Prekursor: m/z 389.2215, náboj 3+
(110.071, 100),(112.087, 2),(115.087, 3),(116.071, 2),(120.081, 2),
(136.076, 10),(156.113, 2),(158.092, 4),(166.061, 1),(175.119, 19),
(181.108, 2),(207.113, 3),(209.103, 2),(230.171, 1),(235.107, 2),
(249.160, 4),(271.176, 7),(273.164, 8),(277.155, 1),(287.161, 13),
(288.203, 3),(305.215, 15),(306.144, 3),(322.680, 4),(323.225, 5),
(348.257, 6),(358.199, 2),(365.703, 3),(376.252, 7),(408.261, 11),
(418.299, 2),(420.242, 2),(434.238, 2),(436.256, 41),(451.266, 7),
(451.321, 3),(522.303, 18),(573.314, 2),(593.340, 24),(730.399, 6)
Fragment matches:
| m/z | ion |
|---|---|
| 110.071 | H immonium |
| 112.087 | R-NH3 immonium |
| 136.076 | Y immonium |
| 158.092 | y1-NH3+ |
| 175.119 | y1+ |
| 181.108 | int. HA-CO |
| 207.113 | int. AY-CO |
| 209.103 | int. HA |
| 235.107 | int. AY |
| 249.160 | int. YI-CO |
| 271.176 | y2-NH3+ |
| 277.155 | int. YI |
| 287.161 | b2++ |
| 288.203 | y2+ |
| 305.215 | whole tag |
| 306.144 | int. AAY |
| 322.680 | b3++ |
| 358.199 | b4++ |
| 365.703 | y6++ |
| 408.261 | a1+ |
| 434.238 | y3-NH3+ |
| 436.256 | b1+ |
| 451.266 | y3+ |
| 522.303 | y4+ |
| 573.314 | b2+ |
| 593.340 | y5+ |
| 730.399 | y6+ |
Matches:
1. (+304.21)-MHAAYIR, probability 0.99
PTMs: a TMTpro tag on the N-terminus
Chemical formula: C46[13C]7H85N13[15N]2O12S
Theoretical neutral mass: 1164.6398 Da
Matched intensity: 87%
Protein's organism: Homo sapiens
Precursor neutral mass: 1164.643 Da

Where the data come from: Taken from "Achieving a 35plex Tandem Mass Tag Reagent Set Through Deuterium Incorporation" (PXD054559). The specimen is from Homo sapiens. Recorded for this sample: material: cells. The peptides result from digestion with trypsin. Fragmentation type: HCD.